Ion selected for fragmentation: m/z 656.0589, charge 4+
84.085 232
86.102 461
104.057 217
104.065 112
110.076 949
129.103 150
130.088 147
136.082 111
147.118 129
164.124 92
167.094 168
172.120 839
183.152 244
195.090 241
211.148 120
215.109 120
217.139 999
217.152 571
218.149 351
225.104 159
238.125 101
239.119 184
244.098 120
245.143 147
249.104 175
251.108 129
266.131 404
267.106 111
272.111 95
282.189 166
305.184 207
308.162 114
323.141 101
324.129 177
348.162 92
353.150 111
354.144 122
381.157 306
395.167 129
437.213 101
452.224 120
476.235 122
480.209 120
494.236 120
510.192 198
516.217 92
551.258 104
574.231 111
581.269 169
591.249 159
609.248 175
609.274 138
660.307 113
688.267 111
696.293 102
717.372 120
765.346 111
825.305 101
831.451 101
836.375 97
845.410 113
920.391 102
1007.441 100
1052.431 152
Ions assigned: 147.12: y1, 218.15: y2, 305.18: y3, 717.37: y7, 831.45: y8, 609.27: b12^2, 129.10: y1-H2O, 130.09: y1-NH3, 104.06: a1, 217.14: a2
Proposed sequence: MIVDAGHEVGAHGYSHENPIAMSAK (90%)
Modified residues: none | Molecular formula: C112H173N33O36S2 | Monoisotopic mass: 2620.2162 Da | Bonds covered: 6 of 24 | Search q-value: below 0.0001

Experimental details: Experimental condition: organism: Helicobacter pylori. Protein digestion was performed with trypsin.